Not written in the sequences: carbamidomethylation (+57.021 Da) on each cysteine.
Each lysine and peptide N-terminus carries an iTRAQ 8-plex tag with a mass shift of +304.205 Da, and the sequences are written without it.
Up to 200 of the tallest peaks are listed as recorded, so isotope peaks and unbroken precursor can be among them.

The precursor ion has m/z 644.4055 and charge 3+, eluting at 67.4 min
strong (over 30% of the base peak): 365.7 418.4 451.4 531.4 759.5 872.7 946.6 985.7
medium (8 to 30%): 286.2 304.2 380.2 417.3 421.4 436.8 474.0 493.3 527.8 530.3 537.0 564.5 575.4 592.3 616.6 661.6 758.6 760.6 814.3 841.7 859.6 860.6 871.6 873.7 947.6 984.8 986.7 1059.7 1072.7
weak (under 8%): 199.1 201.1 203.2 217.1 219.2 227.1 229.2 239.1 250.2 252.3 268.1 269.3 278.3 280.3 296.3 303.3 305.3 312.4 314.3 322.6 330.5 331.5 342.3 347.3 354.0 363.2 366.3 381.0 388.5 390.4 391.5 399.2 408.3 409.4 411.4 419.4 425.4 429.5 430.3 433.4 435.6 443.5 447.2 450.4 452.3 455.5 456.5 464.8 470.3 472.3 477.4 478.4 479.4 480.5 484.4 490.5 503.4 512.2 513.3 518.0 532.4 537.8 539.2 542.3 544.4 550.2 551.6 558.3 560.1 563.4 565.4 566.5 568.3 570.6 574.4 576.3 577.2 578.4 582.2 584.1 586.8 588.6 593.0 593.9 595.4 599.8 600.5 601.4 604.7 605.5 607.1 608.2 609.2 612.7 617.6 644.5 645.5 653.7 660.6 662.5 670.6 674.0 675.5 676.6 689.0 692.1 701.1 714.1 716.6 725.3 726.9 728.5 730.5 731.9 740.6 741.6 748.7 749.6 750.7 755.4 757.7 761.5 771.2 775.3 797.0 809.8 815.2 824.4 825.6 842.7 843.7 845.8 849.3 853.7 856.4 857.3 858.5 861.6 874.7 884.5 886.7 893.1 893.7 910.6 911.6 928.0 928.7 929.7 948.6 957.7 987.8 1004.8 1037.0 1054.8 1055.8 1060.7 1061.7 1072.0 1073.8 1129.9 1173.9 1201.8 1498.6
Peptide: IILDLISES[Dehydrated]PIK
Posterior probability: 55%
Other candidates: IILDLISE[Dehydrated]SPIK (35%)
Fragment assignments (best match):
365.7	y4++
390.4	a1
418.4	b1
419.4	b1 isotope
436.8	b5++
451.4	y1
452.3	y1 isotope
474.0	y6++
493.3	b6++
503.4	a2
530.3	y7++
531.4	b2
532.4	b2 isotope
537.0	b7++
564.5	y2
565.4	y2 isotope
616.6	a3
661.6	y3
662.5	y3 isotope
730.5	y4
759.5	b4
760.6	b4 isotope
841.7	y5-H2O
842.7	y5-H2O isotope
859.6	y5
860.6	y5 isotope
872.7	b5
873.7	b5 isotope
946.6	y6
947.6	y6 isotope
985.7	b6
986.7	b6 isotope
1054.8	b7-H2O
1055.8	b7-H2O isotope
1059.7	y7
1060.7	y7 isotope
1072.7	b7
1073.8	b7 isotope

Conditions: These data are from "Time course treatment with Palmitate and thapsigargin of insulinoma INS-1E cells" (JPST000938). The sample comes from Rattus rattus. Rat INS-1E insulinoma cells were treated with palmitate or thapsigargin over a time course (0, 4, 16, 24 h) in biological duplicate, each set labelled with iTRAQ 8-plex. The study maps the beta-cell proteome response to lipotoxicity and ER stress. Sample details: material: INS-1E insulinoma cells; strain: INS-1E. Proteolytic enzyme: trypsin. Instrument: LTQ Orbitrap Velos; fragmentation: CID. The fragment scans are low resolution (about ±0.5 m/z).